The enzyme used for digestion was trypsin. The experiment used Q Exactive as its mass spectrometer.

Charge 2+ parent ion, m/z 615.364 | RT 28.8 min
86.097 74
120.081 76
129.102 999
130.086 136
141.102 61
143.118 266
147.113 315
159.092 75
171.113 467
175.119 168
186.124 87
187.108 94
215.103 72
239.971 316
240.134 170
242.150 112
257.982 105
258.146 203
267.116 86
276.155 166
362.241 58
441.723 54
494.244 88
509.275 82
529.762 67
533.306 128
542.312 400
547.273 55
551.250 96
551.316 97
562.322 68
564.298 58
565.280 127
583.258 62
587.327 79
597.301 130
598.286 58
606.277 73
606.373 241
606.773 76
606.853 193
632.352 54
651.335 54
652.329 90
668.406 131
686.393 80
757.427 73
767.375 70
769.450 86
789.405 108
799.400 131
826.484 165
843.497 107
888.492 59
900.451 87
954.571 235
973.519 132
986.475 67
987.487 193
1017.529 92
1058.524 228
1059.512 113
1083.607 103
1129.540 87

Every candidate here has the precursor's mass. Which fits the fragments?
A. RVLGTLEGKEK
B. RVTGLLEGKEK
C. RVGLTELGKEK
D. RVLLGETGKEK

RVLLGETGKEK, labeled D. Matches (b and y ions) = 7 for A, 7 for B, 7 for C and 9 for D.

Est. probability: 99%
Ion assignments: 86.097: imm. L/I; 129.102: y1-H2O; 130.086: y1-NH3; 147.113: y1; 258.146: y2-H2O; 276.155: y2; 533.306: b10-H2O++; 542.312: b10++; 562.322: y5; 606.853: p-NH3++; 668.406: b6; 769.450: b7; 826.484: b8; 954.571: b9; 1083.607: b10
Another precursor seems to contribute: VAASTFSSDSKK/2 at m/z 614.32, with 171.113: b2; 242.150: b3; 362.241: y3; 564.298: y5; 986.475: y9